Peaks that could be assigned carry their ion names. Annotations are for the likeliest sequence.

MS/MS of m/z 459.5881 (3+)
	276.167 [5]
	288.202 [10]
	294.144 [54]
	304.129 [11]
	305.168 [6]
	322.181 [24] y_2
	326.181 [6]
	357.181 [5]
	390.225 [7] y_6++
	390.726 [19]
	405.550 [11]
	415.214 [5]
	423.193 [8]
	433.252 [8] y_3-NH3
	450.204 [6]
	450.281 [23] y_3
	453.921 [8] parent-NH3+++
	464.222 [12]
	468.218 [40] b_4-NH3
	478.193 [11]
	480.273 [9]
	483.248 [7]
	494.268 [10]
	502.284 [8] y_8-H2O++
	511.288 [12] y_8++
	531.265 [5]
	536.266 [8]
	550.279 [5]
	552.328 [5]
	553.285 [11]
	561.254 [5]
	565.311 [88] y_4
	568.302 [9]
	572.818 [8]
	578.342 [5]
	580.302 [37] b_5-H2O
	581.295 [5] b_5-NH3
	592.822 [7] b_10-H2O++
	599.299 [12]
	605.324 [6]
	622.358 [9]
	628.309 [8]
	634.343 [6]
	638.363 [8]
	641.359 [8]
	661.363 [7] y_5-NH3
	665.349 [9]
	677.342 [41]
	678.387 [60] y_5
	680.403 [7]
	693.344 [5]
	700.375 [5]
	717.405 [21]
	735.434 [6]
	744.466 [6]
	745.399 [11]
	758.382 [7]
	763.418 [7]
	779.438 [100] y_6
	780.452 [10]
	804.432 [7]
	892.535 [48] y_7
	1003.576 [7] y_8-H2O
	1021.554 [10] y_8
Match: QNLEITLDKFR
Confidence: high
Calculated monoisotopic mass: 1375.7460 Da; Cleavages seen: 7 of 10; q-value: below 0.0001; Precursor neutral mass: 1375.742 Da; Stretches of unproven order: Q1-L3, F10-R11

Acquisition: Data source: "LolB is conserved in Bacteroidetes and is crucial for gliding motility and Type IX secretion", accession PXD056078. Source organism: Flavobacterium johnsoniae. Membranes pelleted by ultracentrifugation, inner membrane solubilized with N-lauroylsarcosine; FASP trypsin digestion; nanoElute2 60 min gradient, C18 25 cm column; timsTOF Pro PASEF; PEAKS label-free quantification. Proteins were subjected to digestion with trypsin. The instrument was timsTOF Pro.